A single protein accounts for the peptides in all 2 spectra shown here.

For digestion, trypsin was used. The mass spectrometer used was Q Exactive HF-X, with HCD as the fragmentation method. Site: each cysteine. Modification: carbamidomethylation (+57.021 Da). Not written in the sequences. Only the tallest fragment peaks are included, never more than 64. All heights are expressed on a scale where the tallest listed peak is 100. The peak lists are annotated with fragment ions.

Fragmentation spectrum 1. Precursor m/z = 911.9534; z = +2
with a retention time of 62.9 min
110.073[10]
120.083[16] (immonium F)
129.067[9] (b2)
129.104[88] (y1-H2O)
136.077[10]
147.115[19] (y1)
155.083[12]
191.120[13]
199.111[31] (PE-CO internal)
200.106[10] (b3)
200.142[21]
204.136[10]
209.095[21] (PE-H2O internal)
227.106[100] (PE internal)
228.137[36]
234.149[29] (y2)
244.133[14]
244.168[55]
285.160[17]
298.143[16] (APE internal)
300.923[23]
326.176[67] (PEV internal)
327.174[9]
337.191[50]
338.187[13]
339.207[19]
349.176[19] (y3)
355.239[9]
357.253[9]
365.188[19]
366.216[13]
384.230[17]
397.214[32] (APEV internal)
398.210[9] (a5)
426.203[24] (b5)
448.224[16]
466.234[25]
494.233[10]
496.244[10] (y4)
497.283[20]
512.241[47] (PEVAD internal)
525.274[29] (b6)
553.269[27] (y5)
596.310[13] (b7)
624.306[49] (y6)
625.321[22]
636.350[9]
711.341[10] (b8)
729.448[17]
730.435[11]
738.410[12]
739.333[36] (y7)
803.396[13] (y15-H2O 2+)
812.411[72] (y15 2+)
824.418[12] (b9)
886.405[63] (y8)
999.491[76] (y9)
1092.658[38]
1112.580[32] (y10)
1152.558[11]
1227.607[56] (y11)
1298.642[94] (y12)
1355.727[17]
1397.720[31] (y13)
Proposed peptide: AGAPEVADILFDAGFDSK
Probability: 0.90

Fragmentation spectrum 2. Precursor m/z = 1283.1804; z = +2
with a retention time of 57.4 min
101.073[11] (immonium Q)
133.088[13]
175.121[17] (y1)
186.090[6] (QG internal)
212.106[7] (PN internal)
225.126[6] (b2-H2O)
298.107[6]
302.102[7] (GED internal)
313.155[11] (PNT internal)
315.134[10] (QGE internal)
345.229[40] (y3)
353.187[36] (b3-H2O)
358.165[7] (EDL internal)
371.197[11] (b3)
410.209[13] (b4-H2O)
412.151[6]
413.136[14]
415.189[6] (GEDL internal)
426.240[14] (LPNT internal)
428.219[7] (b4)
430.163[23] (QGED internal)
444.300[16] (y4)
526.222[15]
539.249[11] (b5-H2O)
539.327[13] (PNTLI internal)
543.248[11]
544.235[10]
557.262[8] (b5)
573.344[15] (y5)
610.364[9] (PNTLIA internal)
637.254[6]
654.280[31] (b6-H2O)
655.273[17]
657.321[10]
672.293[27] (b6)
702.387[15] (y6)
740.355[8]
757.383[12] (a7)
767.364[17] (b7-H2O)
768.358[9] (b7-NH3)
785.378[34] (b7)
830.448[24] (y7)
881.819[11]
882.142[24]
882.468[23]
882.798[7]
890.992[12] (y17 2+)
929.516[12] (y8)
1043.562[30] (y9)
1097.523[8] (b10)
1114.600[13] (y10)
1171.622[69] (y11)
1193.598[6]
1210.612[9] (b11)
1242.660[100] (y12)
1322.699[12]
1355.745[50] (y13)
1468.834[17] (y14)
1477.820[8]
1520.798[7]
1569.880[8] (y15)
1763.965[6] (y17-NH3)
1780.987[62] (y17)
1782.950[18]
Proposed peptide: ELQGEDLPNTLIAGANVQEEVGLR
Probability: 0.99

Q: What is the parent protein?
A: Glutamyl aminopeptidase (pepA, A0AAW8R9U3, Carnobacterium divergens).

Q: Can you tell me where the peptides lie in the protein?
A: AGAPEVADILFDAGFDSK (130-147), ELQGEDLPNTLIAGANVQEEVGLR (196-219).

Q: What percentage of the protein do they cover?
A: Out of 359 residues, 42; that is 12%.